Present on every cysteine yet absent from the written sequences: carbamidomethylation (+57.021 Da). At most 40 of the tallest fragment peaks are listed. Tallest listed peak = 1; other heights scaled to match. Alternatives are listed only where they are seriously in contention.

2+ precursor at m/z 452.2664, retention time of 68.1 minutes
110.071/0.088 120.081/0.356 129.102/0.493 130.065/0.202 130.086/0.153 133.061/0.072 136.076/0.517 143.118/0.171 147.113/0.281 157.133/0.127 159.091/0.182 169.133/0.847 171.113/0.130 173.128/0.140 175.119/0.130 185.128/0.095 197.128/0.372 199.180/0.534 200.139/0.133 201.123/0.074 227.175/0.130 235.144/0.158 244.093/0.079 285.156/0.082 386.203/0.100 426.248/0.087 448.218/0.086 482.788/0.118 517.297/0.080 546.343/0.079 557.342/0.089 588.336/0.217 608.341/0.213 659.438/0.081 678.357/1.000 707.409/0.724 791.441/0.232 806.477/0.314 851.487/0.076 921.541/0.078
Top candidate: PVVANYLK - firm, 99%
Formula: C43H70N10O11
Monoisotopic mass: 902.5226 Da
Error: -4.8 ppm
Explained intensity: 45%
Backbone bonds with an ion: 4 of 7
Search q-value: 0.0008
Stretches of unproven order: A4-L7
Peaks accounted for:
129.102 → y1-H2O
130.086 → y1-NH3
136.076 → Imm-Y
147.113 → y1
169.133 → a2
197.128 → b2
285.156 → int VAN
448.218 → int VANY
608.341 → y5
707.409 → y6
806.477 → y7

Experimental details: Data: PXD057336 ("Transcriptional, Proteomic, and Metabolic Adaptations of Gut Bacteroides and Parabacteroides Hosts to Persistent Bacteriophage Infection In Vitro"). Proteins were cut into peptides with trypsin. Fragmentation was carried out by HCD, with Orbitrap Exploris 480 as the instrument.